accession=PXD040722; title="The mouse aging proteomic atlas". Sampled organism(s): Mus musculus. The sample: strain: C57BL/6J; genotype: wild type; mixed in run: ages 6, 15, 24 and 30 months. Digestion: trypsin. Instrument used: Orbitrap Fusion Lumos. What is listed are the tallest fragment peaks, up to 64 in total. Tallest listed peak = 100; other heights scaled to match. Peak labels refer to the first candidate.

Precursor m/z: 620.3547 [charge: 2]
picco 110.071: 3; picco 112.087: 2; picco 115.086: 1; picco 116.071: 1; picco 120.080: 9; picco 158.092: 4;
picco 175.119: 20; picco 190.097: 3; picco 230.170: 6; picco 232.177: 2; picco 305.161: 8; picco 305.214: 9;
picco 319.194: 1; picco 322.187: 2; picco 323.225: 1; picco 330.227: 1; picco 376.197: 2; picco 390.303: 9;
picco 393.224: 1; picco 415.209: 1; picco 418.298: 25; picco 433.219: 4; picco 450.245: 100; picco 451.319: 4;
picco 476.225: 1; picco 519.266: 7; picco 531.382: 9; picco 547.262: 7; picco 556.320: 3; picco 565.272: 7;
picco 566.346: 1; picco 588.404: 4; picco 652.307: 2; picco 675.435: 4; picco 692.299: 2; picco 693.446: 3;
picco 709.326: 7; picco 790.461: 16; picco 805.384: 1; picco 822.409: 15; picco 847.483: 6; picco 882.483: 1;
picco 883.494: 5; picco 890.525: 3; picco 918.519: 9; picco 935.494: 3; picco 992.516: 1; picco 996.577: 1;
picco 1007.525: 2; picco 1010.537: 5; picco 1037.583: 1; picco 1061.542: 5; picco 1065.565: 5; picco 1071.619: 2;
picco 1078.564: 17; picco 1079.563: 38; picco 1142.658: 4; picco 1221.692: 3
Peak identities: R-17 immonium at 112.087, F immonium at 120.080, y1-17 at 158.092, y1 at 175.119, y2-17 at 305.161, intact tag at 305.214, y2 at 322.187, y3-17 at 376.197, a1 at 390.303, y3 at 393.224, b1 at 418.298, y4-17 at 433.219, y4 at 450.245, b2 at 531.382, y5 at 565.272, b3 at 588.404, y6 at 652.307, b4 at 675.435, y7-17 at 692.299, y7 at 709.326, b5 at 790.461, y8-17 at 805.384, y8 at 822.409, b6 at 847.483, a7 at 890.525, b7 at 918.519
Plausible peptides: {"[TMTpro]-ILGSN[Deamidated]GAFR": "very strong"}
Formula: C49[13C]7H91N13[15N]2O16; Calculated mass: 1238.6944 Da; Mass error: +0.4 ppm; Matched intensity: 67%; Bonds covered: 8 of 8; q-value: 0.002; Protein match: Integrin alpha-2 (Itga2, Q62469); Position in protein: 601-609; Organism: Mus musculus; Neutral mass: 1238.695 Da